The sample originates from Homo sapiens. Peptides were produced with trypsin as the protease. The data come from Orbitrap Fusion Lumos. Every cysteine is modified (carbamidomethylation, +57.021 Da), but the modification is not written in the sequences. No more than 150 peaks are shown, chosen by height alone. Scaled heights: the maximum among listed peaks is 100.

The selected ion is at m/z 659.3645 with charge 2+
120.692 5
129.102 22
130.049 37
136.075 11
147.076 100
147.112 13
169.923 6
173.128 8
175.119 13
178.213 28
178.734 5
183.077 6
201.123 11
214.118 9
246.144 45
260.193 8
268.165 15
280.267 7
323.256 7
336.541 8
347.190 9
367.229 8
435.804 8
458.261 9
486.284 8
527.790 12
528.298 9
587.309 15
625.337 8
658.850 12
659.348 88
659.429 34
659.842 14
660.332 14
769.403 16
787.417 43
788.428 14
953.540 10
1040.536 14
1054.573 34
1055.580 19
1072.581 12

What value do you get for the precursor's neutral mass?
1316.714 Da. Working: subtract the proton mass 1.00728 from the m/z, then multiply by 2.

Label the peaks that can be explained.
147.08 (y1), 246.14 (y2), 347.19 (y3), 201.12 (b2), 458.26 (b4), 587.31 (b5), 787.42 (b7), 1072.58 (b10), 130.05 (y1-NH3), 769.40 (b7-H2O), 953.54 (b9-H2O), 1054.57 (b10-H2O), 527.79 (b10-H2O++), 173.13 (a2), 1055.58 (b10-H2O 13C)

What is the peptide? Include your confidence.
LSKEETVLATVQ
Confidence: 99%
Also possible: -

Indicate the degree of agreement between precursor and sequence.
m/z (calc) = 659.3666; error = -3.3 ppm.

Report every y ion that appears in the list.
y1, y2 and y3.